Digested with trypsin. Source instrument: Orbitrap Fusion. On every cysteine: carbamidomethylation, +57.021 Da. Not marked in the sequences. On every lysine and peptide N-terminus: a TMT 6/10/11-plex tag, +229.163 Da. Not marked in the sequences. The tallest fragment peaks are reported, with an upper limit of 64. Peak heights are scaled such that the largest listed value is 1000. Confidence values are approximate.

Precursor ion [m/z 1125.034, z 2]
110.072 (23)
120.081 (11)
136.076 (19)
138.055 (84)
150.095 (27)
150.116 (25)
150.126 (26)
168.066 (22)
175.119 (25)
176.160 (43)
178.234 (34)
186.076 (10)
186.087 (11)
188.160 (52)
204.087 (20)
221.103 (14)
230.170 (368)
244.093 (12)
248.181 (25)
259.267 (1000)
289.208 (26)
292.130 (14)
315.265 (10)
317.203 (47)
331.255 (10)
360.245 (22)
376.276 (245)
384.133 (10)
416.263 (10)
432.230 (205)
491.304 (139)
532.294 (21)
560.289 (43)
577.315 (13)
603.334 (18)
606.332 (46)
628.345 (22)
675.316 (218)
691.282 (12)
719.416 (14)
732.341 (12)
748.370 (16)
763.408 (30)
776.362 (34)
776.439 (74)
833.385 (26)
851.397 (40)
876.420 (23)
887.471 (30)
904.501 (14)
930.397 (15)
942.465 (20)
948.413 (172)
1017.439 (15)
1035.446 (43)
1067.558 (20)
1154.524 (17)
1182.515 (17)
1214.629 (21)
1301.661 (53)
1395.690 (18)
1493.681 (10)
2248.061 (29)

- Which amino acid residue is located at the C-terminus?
  Residue: lysine (K).

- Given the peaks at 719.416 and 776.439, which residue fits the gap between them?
  The distance between the peaks is 57.023, which fits the residue mass of glycine (G), 57.021.

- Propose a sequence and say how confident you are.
  SDQDTGN(deam)SFYQGLN(deam)DK (confidence 0.99)

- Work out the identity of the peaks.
  120.08 is imm F, 136.08 is imm Y, 186.09 is int(QG), 230.17 is intact tag, 244.09 is int(DQ), 289.21 is a1, 292.13 is int(YQ), 317.20 is b1, 376.28 is y1, 432.23 is b2, 491.30 is y2, 532.29 is a3, 560.29 is b3, 606.33 is y3, 675.32 is b4, 719.42 is y4, 748.37 is a5, 776.36 is b5, 776.44 is y5, 833.39 is b6, 887.47 is y6-NH3, 904.50 is y6, 930.40 is b7-H2O, 948.41 is b7, 1017.44 is b8-H2O, 1035.45 is b8, 1067.56 is y7, 1154.52 is a9, 1182.52 is b9, 1214.63 is y8, 1301.66 is y9

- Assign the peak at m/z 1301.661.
  Identity of m/z 1301.661: y9 - the last 9 residues (SFYQGLNDK), charge 1+.